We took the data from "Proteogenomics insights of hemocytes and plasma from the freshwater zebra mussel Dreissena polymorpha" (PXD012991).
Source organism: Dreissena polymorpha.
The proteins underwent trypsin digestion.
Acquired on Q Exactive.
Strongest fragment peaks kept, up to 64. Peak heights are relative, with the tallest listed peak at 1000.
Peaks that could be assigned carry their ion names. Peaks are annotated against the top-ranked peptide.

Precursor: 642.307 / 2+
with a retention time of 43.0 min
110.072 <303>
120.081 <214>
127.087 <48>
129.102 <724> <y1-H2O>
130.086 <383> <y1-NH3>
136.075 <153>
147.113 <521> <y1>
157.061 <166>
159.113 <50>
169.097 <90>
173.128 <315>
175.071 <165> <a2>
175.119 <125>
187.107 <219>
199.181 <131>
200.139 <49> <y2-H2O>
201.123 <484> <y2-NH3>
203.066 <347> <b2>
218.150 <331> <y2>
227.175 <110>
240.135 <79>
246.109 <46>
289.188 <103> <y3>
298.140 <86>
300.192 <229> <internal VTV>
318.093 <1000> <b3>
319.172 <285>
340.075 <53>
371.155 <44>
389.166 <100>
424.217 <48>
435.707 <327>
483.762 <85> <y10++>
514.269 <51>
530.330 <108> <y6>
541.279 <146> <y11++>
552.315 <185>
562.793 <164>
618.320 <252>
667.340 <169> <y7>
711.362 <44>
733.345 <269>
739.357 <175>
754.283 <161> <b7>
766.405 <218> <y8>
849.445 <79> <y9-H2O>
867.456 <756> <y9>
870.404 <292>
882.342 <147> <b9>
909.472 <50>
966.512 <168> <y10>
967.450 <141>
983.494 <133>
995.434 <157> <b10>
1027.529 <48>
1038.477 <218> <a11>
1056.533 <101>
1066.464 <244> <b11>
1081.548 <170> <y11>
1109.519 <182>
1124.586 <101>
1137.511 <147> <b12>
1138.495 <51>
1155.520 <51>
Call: SDDVTVDAGLAAK plus a sodium ion in place of a proton (+21.982 Da), site not determined
Match probability: 90%
Observed mass: 1282.599 Da